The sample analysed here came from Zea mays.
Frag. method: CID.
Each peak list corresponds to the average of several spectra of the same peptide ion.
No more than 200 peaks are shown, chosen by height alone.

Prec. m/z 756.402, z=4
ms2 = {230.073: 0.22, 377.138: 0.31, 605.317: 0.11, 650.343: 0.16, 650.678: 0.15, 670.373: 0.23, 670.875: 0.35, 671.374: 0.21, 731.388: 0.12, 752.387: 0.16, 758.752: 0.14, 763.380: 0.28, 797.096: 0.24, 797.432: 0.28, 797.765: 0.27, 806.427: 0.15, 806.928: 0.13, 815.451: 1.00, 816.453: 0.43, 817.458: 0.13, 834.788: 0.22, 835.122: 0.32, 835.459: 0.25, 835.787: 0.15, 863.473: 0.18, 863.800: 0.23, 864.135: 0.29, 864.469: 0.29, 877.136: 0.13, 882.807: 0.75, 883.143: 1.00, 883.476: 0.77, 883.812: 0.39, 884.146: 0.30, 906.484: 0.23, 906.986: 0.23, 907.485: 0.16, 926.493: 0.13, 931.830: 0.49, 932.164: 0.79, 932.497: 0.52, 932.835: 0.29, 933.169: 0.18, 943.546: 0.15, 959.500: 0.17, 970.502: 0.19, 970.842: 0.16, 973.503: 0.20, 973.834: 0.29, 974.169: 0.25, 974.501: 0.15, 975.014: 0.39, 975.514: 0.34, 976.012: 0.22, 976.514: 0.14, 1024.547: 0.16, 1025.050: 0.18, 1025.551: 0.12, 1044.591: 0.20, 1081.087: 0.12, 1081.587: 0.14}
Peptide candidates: {"NDFGSIDILVHSLANGPEVTKPLLETSR": "confident"}
Modifications: none
Formula: C133H216N36O44
Calculated monoisotopic mass: 3021.5771 Da
Intensity explained: 74%
Backbone bonds with an ion: 14 of 27
Stretches of unproven order: N1-D2, G4-S5, S12-L13, A14-V19, P22-L23, L24-R28
Interpreted peaks: b2 = 230.073, b3 = 377.138, y5 = 605.317, y18^3 = 650.343, y18^3 iso1 = 650.678, y21^3 = 758.752, y22^3 = 797.096, y22^3 iso1 = 797.432, y22^3 iso2 = 797.765, y15^2 = 806.427, y15^2 iso1 = 806.928, y7 = 815.451, y7 iso1 = 816.453, y7 iso2 = 817.458, y23^3 = 834.788, y23^3 iso1 = 835.122, y23^3 iso2 = 835.459, y23^3 iso3 = 835.787, y25^3 = 882.807, y25^3 iso1 = 883.143, y25^3 iso2 = 883.476, y25^3 iso3 = 883.812, y17^2 = 906.484, y17^2 iso1 = 906.986, y17^2 iso2 = 907.485, y26^3 = 931.830, y26^3 iso1 = 932.164, y26^3 iso2 = 932.497, y26^3 iso3 = 932.835, y8 = 943.546, y18^2 = 975.014, y18^2 iso1 = 975.514, y18^2 iso2 = 976.012, y18^2 iso3 = 976.514, y19^2 = 1024.547, y19^2 iso1 = 1025.050, y19^2 iso2 = 1025.551, y9 = 1044.591, y20^2 = 1081.087, y20^2 iso1 = 1081.587